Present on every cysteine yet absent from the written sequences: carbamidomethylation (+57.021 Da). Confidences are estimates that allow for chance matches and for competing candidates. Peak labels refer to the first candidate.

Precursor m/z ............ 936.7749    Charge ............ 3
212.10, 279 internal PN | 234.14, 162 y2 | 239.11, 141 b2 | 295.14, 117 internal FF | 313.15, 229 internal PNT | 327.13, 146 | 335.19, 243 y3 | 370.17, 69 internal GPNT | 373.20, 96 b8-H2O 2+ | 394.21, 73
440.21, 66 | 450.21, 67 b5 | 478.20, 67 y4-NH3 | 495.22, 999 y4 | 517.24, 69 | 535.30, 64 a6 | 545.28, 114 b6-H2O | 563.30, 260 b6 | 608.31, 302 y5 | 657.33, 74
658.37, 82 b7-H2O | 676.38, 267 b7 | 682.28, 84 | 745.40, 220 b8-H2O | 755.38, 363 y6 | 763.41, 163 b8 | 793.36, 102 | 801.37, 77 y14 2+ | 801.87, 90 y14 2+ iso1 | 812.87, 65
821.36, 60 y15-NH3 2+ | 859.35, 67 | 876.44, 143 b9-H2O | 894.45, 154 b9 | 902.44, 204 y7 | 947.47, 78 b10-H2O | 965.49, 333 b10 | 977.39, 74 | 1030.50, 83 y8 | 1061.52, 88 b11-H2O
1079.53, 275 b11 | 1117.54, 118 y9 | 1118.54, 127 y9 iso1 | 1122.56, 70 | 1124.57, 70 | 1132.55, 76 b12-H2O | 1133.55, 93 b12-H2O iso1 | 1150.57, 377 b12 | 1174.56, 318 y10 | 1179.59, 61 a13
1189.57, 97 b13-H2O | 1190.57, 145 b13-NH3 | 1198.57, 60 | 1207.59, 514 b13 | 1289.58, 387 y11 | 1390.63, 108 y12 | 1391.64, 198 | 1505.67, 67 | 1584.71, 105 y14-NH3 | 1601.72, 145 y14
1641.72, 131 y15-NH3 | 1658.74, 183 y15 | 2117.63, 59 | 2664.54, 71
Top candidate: HTGPGILSMANAGPNTN[Deamidated]GSQFFICTSK [near certain, 99%]
PTMs: deamidation on N17
Error: +0.8 ppm
Explained intensity: 86%
Cleavages seen: 21 of 26
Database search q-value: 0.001
Neutral mass: 2807.303 Da
Residues the ladder does not order: H1-T2, G3-G5, P14-N15, S26-K27

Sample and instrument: organism=Dicentrarchus labrax. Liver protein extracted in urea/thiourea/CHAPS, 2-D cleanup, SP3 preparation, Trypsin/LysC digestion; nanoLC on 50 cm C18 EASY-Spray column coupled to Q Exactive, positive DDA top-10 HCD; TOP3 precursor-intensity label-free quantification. Recorded for this sample: material: liver; time: 85 days of feeding. Protease used: trypsin. Tandem mass spectra were obtained on Q Exactive.